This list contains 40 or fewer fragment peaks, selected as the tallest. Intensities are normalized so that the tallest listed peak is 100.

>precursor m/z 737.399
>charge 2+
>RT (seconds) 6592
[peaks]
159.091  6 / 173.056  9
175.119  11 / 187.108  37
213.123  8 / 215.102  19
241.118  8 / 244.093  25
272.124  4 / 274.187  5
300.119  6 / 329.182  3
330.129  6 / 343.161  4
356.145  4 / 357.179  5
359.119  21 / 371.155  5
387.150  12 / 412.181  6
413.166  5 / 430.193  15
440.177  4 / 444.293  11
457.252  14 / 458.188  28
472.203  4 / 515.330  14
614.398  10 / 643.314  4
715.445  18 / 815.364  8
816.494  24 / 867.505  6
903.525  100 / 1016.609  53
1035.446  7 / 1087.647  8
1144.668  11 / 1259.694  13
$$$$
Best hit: DVDGAISTTVAGIVR [almost certain]
Mods: none; Elemental formula: C62H108N18O23; Explained intensity: 80%; Protein match: SPFH domain/band 7 family protein (SPO2617, Q5LQ79); Residues: 114-128; Species: Ruegeria pomeroyi; Neutral mass: 1472.783 Da
Assignments: [(173.056, "int. DG"), (175.119, "y(1)"), (187.108, "a(2)"), (215.102, "b(2)"), (244.093, "int. DGA"), (272.124, "int. VDG"), (274.187, "y(2)"), (329.182, "int. GAIS"), (330.129, "b(3)"), (343.161, "int. VDGA"), (357.179, "int. DGAI"), (387.150, "b(4)"), (430.193, "a(5)"), (440.177, "b(5)-H2O"), (444.293, "y(4)"), (458.188, "b(5)"), (515.330, "y(5)"), (614.398, "y(6)"), (715.445, "y(7)"), (816.494, "y(8)"), (903.525, "y(9)"), (1016.609, "y(10)"), (1087.647, "y(11)"), (1144.668, "y(12)"), (1259.694, "y(13)")]

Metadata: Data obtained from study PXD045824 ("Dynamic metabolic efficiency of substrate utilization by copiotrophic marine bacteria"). Species in the dataset: Alteromonas macleodii and Ruegeria pomeroyi DSS-3. Sample conditions: strain: DSS-3; material: cells; medium: acetate. enzyme=trypsin. Spectra were acquired on Orbitrap Fusion.